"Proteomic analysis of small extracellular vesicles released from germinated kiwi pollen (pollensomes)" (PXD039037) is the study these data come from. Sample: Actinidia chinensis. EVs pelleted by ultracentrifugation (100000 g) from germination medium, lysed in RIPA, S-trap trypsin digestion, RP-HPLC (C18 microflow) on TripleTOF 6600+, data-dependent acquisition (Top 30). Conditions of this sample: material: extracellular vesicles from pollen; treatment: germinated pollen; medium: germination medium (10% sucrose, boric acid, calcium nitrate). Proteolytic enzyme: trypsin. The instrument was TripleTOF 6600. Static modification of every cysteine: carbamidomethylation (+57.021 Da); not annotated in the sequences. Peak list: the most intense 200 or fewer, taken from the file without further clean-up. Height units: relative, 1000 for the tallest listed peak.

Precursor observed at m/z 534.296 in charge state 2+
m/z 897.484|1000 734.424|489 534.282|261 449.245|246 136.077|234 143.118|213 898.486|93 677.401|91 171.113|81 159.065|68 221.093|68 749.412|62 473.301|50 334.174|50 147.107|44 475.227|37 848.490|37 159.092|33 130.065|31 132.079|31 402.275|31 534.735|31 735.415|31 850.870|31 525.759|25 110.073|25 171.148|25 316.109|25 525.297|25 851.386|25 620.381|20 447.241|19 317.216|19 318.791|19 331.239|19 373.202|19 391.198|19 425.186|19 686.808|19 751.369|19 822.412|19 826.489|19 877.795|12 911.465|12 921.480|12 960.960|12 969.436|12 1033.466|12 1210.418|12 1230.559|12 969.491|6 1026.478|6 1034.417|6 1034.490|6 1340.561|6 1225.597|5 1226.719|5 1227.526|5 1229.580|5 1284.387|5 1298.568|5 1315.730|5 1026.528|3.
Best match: AVYGGFAAALK
Assignment confidence: 99%
Other possibilities: n/a
Modified residues: none
Theoretical neutral mass: 1066.5811 Da
Backbone bonds with an ion: 8 of 10
Order not shown by the fragments: A1-V2, A9-L10
Matched peaks: 897.484 is y(9), 734.424 is y(8), 449.245 is y(9)^2, 136.077 is immonium Y, 143.118 is a(2), 898.486 is y(9) iso1, 677.401 is y(7), 171.113 is b(2), 221.093 is int. YG, 473.301 is y(5), 334.174 is b(3), 402.275 is y(4), 525.297 is precursor-18^2, 620.381 is y(6), 331.239 is y(3), 391.198 is b(4), 921.480 is b(10)